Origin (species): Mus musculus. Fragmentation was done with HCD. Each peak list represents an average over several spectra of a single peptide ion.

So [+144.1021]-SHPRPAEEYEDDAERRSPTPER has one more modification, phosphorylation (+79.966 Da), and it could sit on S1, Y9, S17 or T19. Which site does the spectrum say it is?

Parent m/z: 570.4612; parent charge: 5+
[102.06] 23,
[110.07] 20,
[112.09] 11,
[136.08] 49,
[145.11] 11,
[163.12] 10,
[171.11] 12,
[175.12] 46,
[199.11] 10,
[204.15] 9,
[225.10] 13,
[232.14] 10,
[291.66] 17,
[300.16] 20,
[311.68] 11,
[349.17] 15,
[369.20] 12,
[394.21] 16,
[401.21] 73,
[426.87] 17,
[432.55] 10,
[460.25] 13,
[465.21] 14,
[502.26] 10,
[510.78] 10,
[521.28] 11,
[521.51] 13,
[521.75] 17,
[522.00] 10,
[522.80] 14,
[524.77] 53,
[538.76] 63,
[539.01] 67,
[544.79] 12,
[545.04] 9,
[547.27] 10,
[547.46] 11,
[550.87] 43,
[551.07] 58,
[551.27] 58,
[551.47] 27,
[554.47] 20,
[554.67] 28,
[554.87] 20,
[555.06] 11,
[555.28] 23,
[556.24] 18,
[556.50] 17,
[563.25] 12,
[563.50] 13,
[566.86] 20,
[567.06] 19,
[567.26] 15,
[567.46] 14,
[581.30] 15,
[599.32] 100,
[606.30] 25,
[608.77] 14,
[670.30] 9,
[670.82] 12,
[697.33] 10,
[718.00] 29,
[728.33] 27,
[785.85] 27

On the basis of y5^2+ at 300.16, y4 at 502.26 and y5 at 599.32, the site that fits is S17, not T19. Evidence: b9^2+ at 606.30, b11^2+ at 728.33 and b12^2+ at 785.85. Fits S17. Does not fit Y9. Ion evidence (b8^2+ at 524.77, b11^2+ at 728.33 and b12^2+ at 785.85) fits S17, not S1. Site assignment: S17 ([+144.1021]-SHPRPAEEYEDDAERRS[+79.9663]PTPER).

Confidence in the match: high
Assignments: 175.12 [y1]; 401.21 [y3]; 502.26 [y4]; 599.32 [y5]; 300.16 [y5^2+]; 426.87 [y10^3+]; 697.33 [y11^2+]; 465.21 [y11^3+]; 232.14 [b1]; 369.20 [b2]; 311.68 [b4^2+]; 460.25 [b7^2+]; 524.77 [b8^2+]; 606.30 [b9^2+]; 670.82 [b10^2+]; 728.33 [b11^2+]; 785.85 [b12^2+]; 581.30 [y5-18]; 204.15 [a1]; 550.87 [prec-98^5+]; 566.86 [prec-18^5+]; 567.06 [prec-17^5+]; 171.11 [internal PT-28]; 199.11 [internal PT]; 102.06 [Imm-E]; 110.07 [Imm-H]; 112.09 [Imm-R-17]; 136.08 [Imm-Y]; 145.11 [whole tag]; 551.07 [prec-98^5+ 13C]; 551.27 [prec-98^5+ 13C2]; 551.47 [prec-98^5+ 13C3]; 567.26 [prec-17^5+ 13C]; 567.46 [prec-17^5+ 13C2]